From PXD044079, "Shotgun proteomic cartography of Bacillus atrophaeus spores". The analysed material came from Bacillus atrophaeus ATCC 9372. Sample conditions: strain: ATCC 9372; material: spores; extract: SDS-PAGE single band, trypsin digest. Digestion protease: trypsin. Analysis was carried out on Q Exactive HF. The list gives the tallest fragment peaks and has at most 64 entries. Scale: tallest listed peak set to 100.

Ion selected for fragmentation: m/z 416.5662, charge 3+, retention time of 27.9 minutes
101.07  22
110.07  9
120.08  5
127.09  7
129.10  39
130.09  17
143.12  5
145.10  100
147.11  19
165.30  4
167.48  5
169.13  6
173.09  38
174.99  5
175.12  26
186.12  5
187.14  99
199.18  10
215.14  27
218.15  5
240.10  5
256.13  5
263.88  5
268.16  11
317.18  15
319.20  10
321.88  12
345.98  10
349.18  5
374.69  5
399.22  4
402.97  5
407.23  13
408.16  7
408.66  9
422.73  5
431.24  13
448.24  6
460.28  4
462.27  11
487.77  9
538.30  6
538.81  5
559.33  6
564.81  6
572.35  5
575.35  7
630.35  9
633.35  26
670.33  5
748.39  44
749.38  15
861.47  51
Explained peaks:
* 147.11 = y1
* 218.15 = y2
* 319.20 = y3
* 448.24 = y4
* 633.35 = y6
* 317.18 = y6²⁺
* 748.39 = y7
* 374.69 = y7²⁺
* 861.47 = y8
* 431.24 = y8²⁺
* 487.77 = y9²⁺
* 538.30 = y10²⁺
* 173.09 = b2
* 129.10 = y1-H2O
* 130.09 = y1-NH3
* 564.81 = y11-H2O²⁺
* 256.13 = b3-H2O
* 145.10 = a2
* 186.12 = int(GK)
* 187.14 = int(TI-CO)
* 215.14 = int(TI)
* 399.22 = int(IIDG)
Candidates:
1. TATIIDGKETAK (secure)
Molecular formula: C53H94N14O20 | Precursor error: -0.1 ppm | Intensity explained: 68% | Bond coverage: 9 of 11 | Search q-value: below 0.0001 | Measured neutral mass: 1246.677 Da | Residues the ladder does not order: T1-A2, G7-K8